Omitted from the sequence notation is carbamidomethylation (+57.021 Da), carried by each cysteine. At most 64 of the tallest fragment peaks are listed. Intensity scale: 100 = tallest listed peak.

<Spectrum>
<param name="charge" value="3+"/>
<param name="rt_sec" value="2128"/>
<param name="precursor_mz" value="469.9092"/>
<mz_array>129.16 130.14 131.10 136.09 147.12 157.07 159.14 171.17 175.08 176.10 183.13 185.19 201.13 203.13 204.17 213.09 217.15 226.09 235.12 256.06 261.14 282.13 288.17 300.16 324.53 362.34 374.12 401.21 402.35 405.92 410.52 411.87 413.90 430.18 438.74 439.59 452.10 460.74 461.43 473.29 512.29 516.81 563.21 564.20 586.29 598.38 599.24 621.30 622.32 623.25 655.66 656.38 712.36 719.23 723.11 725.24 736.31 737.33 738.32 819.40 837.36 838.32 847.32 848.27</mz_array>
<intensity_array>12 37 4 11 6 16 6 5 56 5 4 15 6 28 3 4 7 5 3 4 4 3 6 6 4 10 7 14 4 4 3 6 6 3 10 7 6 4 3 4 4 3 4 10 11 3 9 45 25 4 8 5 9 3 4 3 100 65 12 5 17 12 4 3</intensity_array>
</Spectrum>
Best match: PDEEDHVLVLNK [very high, 99%]
Mods: none | Theoretical neutral mass: 1406.7042 Da | Share of listed intensity explained: 11% | Bond coverage: 7 of 11 | Measured neutral mass: 1406.706 Da | Peptide ends: one end was not made by the enzyme
Annotation:
ion	m/z
y_1-H2O+	129.16
y_1+	147.12
a_2+	185.19
b_2+	213.09
y_2+	261.14
b_6++	362.34
y_3+	374.12
y_4+	473.29
y_5+	586.29
y_10++	598.38
b_6+	723.11

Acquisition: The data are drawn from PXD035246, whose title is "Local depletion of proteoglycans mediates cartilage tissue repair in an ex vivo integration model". The sample was obtained from Sus scrofa domesticus. Sample conditions: material: articular cartilage explant; medium: SILAC DMEM with 10% dialyzed FBS, heavy arginine and lysine. The peptides come from proteins digested with trypsin. For these measurements the instrument was Orbitrap Fusion Lumos and fragmentation was done by HCD. Fragments were measured at unit resolution, so match them within 0.5 m/z.